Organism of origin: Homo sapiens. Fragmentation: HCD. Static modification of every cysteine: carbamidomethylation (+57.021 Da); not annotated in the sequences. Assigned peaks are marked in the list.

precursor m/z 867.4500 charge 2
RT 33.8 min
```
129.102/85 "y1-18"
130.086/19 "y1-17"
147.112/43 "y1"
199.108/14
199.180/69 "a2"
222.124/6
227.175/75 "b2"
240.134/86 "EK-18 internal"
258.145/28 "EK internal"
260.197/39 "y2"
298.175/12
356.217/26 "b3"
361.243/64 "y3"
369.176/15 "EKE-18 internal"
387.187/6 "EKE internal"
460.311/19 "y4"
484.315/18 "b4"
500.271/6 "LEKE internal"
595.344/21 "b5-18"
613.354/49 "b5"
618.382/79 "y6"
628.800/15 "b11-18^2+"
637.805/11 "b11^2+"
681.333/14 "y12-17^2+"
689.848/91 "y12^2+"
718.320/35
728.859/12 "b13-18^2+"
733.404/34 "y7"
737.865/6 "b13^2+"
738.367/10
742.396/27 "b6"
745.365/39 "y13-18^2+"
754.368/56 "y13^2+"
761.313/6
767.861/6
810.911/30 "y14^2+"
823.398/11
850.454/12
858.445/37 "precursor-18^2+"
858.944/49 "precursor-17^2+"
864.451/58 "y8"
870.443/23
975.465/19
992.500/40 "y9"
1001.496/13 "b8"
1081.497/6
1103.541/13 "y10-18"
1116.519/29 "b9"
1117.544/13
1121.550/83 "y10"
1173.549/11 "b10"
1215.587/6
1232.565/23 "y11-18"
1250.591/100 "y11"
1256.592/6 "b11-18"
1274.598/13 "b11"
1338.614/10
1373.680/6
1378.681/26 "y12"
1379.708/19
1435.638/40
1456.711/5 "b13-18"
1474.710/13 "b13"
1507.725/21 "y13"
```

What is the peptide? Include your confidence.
{"LLEKEEQMDGTVTLK": "very strong, 99%"}

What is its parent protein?
DNA damage-binding protein 1 (DDB1, Q16531), residues 284 to 298.